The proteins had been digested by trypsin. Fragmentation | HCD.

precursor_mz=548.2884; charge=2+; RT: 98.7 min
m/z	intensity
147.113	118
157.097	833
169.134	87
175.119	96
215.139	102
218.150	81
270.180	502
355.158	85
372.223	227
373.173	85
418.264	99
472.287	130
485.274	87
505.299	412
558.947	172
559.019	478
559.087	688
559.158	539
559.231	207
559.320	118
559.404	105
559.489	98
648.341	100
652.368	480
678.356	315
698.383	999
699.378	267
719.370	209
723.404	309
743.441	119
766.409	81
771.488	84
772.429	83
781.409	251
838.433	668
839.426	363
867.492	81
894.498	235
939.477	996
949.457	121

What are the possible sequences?
- [+43.0058]-ITDAFSSLAK (0.99)

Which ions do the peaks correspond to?
147.11 [y1+], 218.15 [y2+], 418.26 [y4+], 505.30 [y5+], 652.37 [y6+], 723.40 [y7+], 838.43 [y8+], 939.48 [y9+], 157.10 [b1+], 373.17 [b3+], 949.46 [b9+], 355.16 [b3-H2O+]

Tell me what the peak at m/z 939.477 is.
The ion observed at m/z 939.477 is y9+. It represents the last 9 residues (TDAFSSLAK), charge 1+.

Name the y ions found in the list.
y1, y2, y4, y5, y6, y7, y8 and y9.

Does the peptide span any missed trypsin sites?
The peptide contains none.